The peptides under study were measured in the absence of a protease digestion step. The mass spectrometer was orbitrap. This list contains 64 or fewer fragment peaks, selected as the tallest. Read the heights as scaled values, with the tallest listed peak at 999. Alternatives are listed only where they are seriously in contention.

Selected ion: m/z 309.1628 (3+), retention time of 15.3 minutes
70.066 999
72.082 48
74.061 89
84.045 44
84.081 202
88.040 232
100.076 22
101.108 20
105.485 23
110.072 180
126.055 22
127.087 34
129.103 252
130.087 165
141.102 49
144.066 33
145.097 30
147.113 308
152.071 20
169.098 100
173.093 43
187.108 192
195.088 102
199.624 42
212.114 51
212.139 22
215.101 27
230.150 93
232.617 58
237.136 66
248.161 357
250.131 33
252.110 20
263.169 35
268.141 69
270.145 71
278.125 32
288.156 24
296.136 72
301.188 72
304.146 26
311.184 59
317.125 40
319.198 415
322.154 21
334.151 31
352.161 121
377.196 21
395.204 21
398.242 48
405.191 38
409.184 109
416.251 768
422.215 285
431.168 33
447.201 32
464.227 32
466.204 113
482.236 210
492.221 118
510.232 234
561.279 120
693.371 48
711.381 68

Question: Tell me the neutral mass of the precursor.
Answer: 924.467 Da, which is the difference m/z − 1.00728 multiplied by 3.

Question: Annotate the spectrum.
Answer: y1 147.113; y1++ 74.061; y2 248.161; y3 319.198; y4 416.251; y7 711.381; b2 215.101; b3 352.161; b4 409.184; b5 510.232; b6++ 304.146; y1-H2O 129.103; y1-NH3 130.087; y2-H2O 230.150; y3-H2O 301.188; y4-H2O 398.242; y4-H2O++ 199.624; y7-H2O 693.371; b3-H2O 334.151; b5-H2O 492.221; a1 88.040; a2 187.108; a5 482.236; int. PA-CO 141.102; int. AT-CO 145.097; int. PA 169.098; int. AT 173.093; int. HG 195.088; int. VH 237.136; int. TPA 270.145; int. HGT-H2O 278.125; int. HGT 296.136; int. VHGT 395.204; immonium P 70.066; immonium V 72.082; immonium K-NH3 84.081; immonium K 101.108; immonium H 110.072

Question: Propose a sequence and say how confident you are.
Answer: DVHGTPATK
Match confidence: confident, 99%

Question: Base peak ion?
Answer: The peak at m/z 70.066 comes from immonium P, that is, the immonium ion of proline.

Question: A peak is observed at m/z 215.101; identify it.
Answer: m/z 215.101 is identified as b2, representing the first 2 residues (DV), charge 1+.

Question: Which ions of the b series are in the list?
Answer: b2, b3, b4, b5 and b6.